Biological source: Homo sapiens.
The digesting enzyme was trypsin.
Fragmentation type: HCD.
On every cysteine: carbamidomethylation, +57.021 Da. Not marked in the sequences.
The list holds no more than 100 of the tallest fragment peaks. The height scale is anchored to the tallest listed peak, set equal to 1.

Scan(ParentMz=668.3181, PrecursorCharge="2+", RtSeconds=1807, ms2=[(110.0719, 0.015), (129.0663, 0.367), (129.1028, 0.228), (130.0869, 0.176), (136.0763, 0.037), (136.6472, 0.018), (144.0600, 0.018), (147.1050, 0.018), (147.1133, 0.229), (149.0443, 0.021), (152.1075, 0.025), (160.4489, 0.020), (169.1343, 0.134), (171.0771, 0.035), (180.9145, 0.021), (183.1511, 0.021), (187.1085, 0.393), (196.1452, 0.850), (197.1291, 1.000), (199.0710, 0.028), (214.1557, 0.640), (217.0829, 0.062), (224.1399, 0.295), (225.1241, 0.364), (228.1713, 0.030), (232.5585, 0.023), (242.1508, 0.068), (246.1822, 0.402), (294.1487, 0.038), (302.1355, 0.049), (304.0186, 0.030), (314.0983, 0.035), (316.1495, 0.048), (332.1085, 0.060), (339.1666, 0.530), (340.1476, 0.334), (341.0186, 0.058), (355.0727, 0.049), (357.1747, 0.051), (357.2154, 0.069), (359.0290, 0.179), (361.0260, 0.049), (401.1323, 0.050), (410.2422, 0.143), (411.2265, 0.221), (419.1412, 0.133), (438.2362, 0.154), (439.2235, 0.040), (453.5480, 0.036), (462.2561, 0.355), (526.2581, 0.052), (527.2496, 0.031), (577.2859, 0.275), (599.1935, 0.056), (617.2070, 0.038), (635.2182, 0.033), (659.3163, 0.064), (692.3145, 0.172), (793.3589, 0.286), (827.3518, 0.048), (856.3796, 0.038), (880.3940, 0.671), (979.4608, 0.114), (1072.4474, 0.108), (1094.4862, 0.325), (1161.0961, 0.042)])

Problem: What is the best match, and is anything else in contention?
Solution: QIN[Deamidated]VSTDDSEVK (confidence 99%)

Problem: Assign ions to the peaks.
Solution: y1-H2O 129.1028, y1-NH3 130.0869, y1 147.1133, int. VS 187.1085, int. TD-H2O 199.0710, a2 214.1557, int. TD 217.0829, b2-H2O 224.1399, b2-NH3 225.1241, y2-H2O 228.1713, b2 242.1508, y2 246.1822, int. N[Deamidated]VS 302.1355, int. TDD-H2O 314.0983, int. SEV 316.1495, int. TDD 332.1085, b3-H2O 339.1666, b3-NH3 340.1476, b3 357.1747, y3-H2O 357.2154, int. STDD 419.1412, b4-H2O 438.2362, b4-NH3 439.2235, y4 462.2561, b5-NH3 526.2581, y5 577.2859, precursor-H2O^2+ 659.3163, y6 692.3145, y7 793.3589, b8-H2O 856.3796, y8 880.3940, y9 979.4608, b10-H2O 1072.4474, y10 1094.4862

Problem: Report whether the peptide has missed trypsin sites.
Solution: No site was missed.

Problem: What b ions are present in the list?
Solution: b2 and b3.